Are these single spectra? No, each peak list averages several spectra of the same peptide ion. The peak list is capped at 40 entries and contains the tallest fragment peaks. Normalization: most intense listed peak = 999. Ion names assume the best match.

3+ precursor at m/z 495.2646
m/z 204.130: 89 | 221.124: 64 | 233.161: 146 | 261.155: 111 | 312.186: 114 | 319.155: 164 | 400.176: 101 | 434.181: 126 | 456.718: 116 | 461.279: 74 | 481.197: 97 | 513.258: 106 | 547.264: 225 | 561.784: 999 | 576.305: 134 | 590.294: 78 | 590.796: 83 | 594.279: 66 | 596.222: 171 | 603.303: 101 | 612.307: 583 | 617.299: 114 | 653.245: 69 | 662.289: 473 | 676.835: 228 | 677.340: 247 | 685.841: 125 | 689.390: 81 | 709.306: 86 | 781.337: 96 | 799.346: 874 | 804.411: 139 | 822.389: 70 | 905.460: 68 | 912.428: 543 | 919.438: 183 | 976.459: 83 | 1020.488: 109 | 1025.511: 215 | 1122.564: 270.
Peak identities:
561.784 y10²⁺
799.346 y7
612.307 y11²⁺
912.428 y8
662.289 y6
1122.564 y10
677.340 y12-H2O²⁺+i
676.835 y12-H2O²⁺
547.264 y5
1025.511 y9
319.155 y3
233.161 a2
576.305 PLLHD internal
434.181 y4
685.841 y12²⁺
456.718 y8²⁺
312.186 TPL internal
261.155 b2
513.258 y9²⁺
400.176 y7²⁺
603.303 y11-H2O²⁺
481.197 HDID internal
781.337 y7-H2O
204.130 y2
689.390 PLLHDI internal
461.279 PLLH internal
Call: IFTPLLHDIDDGK (0.99)
PTMs: none | Molecular formula: C68H106N16O21 | Matched intensity: 82%

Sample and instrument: The biological material was derived from Zea mays. Fragmentation used: CID.